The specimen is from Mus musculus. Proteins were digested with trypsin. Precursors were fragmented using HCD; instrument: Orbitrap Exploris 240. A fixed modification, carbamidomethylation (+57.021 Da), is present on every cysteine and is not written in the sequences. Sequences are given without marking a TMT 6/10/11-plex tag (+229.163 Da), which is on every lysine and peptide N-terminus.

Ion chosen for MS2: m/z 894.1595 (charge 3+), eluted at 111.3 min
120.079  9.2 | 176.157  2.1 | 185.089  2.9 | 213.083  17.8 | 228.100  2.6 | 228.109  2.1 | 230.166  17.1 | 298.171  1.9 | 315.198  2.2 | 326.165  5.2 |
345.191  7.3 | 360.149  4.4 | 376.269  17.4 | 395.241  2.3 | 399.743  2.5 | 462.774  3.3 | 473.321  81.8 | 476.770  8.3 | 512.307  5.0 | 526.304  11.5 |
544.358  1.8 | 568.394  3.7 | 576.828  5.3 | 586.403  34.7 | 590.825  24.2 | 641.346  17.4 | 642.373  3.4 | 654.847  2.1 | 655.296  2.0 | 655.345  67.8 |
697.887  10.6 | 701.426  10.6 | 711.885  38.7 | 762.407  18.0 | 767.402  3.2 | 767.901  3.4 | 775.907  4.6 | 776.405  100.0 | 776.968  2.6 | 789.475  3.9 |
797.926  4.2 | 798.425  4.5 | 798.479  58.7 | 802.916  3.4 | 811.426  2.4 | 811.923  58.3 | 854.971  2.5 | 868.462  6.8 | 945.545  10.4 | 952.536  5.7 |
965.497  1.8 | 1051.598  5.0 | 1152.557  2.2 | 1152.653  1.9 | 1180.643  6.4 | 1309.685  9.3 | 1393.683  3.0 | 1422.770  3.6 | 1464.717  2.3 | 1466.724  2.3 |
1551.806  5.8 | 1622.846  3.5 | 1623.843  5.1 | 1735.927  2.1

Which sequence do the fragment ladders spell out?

Precursor m/z = 894.1595, charge = 3+, neutral mass = 2679.457 Da.

Start at 19.018 (water plus a proton) and follow the y series from the C-terminus:
y1 376.269: +357.251 = K(+229.16)
y2 473.321: +97.052 = P
y3 586.403: +113.082 = L/I
y4 701.426: +115.023 = D
y5 798.479: +97.053 = P
y6 945.545: +147.066 = F
Spacing between the final y ion and MH+: 1734.92 = residues left unassigned

Start at 1.007 (a proton) and follow the b series from the N-terminus:
b1 345.191: +344.184 = D with the terminal +229.16
b3 789.475: +444.284 = a mass that would fit K(+229.16) + S
b4 952.536: +163.061 = Y
b5 1051.598: +99.062 = V
b6 1180.643: +129.045 = E
b7 1309.685: +129.042 = E
b8 1422.770: +113.085 = L/I
b9 1551.806: +129.036 = E
b10 1622.846: +71.040 = A
b11 1735.927: +113.081 = L/I

Reading, N- to C-terminus: D[444.284 Da]YVEELEALFPDLPK (unresolved stretches are given as masses). Leu and Ile weigh the same, so both are written L.

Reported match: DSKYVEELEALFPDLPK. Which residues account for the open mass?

The gap of 444.284 is SK(+229.16), calculated 444.290.
Total: 2679.498 Da calculated, 2679.457 Da from the precursor.

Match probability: 99%
Peak identities:
* 120.079 = imm F
* 185.089 = int. PD-28
* 213.083 = int. PD
* 230.166 = whole tag
* 326.165 = int. PDL
* 345.191 = b_1
* 360.149 = int. FPD
* 376.269 = y_1
* 395.241 = b_3^2+
* 399.743 = y_5^2+
* 473.321 = y_2
* 476.770 = b_4^2+
* 526.304 = b_5^2+
* 568.394 = y_3-18
* 586.403 = y_3
* 590.825 = b_6^2+
* 655.345 = b_7^2+
* 701.426 = y_4
* 711.885 = b_8^2+
* 767.402 = b_9-18^2+
* 767.901 = b_9-18^2+ 13C
* 776.405 = b_9^2+
* 789.475 = b_3
* 798.479 = y_5
* 802.916 = b_10-18^2+
* 811.923 = b_10^2+
* 868.462 = b_11^2+
* 945.545 = y_6
* 952.536 = b_4
* 1051.598 = b_5
* 1152.653 = a_6
* 1180.643 = b_6
* 1309.685 = b_7
* 1422.770 = b_8
* 1551.806 = b_9
* 1622.846 = b_10
* 1623.843 = b_10 13C
* 1735.927 = b_11